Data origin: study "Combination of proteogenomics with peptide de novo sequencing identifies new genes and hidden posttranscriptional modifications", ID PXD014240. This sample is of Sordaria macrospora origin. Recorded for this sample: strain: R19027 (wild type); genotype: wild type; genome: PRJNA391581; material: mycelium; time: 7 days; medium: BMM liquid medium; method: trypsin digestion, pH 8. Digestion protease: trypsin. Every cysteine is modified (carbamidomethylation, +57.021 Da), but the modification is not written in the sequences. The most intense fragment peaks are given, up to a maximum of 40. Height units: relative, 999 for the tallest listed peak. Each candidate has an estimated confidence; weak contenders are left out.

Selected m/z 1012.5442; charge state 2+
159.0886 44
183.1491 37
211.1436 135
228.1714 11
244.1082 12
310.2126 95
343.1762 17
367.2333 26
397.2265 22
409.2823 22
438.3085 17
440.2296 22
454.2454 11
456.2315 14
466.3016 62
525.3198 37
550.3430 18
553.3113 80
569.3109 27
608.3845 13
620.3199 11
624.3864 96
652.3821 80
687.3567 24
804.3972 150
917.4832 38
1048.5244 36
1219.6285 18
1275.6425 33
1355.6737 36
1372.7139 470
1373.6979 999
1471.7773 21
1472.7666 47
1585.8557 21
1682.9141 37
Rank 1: VGWPLVPGGLMLPSPNAYR
Posterior probability: 99%
Molecular formula: C95H146N24O23S | Explained intensity: 46% | Protein match: 2,2-dialkylglycine decarboxylase (SMACR_07315, A0A8S8ZDS0) | Precursor neutral mass: 2023.074 Da | Order not shown by the fragments: V1-W3, G8-L10, P13-S14, P15-R19
Fragment matches:
159.0886 44 n/a
183.1491 37 n/a
211.1436 135 n/a
228.1714 11 n/a
244.1082 12 n/a
310.2126 95 PLV internal
343.1762 17 b3
367.2333 26 LVPG internal
397.2265 22 WPL internal
409.2823 22 n/a
438.3085 17 n/a
440.2296 22 b4
454.2454 11 GWPL internal
456.2315 14 n/a
466.3016 62 n/a
525.3198 37 a5
550.3430 18 n/a
553.3113 80 b5
569.3109 27 PGGLML internal
608.3845 13 n/a
620.3199 11 y5
624.3864 96 a6
652.3821 80 b6
687.3567 24 n/a
804.3972 150 y7
917.4832 38 y8
1048.5244 36 y9
1219.6285 18 n/a
1275.6425 33 y12
1355.6737 36 y13-NH3
1372.7139 470 y13
1373.6979 999 n/a
1471.7773 21 y14
1472.7666 47 n/a
1585.8557 21 n/a
1682.9141 37 n/a